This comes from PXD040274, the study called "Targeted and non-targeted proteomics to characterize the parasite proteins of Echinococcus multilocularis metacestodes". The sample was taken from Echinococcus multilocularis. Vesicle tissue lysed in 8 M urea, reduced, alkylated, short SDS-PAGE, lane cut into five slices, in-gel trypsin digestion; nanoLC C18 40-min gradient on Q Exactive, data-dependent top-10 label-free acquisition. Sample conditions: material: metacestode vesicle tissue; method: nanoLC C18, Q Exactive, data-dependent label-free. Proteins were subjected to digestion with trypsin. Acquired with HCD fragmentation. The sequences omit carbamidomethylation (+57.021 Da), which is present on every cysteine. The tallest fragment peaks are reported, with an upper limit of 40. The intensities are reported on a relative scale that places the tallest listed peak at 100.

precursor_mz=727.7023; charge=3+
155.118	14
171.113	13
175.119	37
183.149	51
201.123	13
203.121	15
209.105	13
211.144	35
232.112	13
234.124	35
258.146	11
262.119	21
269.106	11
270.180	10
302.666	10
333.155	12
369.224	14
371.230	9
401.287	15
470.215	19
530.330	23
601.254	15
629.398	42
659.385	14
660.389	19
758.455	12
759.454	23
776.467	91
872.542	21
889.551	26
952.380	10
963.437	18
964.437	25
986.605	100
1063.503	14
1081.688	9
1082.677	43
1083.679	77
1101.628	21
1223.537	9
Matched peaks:
175.12 → y1
401.29 → y3
530.33 → y4
629.40 → y5
776.47 → y6
889.55 → y7
986.61 → y8
1101.63 → y9
262.12 → b2
333.16 → b3
470.22 → b4
601.25 → b5
952.38 → b8
758.46 → y6-H2O
234.12 → a2
183.15 → internal PL-CO
209.11 → internal AH
211.14 → internal PL
269.11 → internal HM
Putative peptide: NFAHMMGYKDPLFVELLR
Estimated confidence: 0.99
Modifications: none
Elemental formula: C101H153N25O25S2
Calculated monoisotopic mass: 2180.0911 Da
Mass error: -2.8 ppm
Matched intensity: 60%
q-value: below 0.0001
Protein match: Citrate synthase (EmuJ_001028500, A0A068YK77)
Precursor neutral mass: 2180.085 Da
Order not shown by the fragments: N1-F2, M6-Y8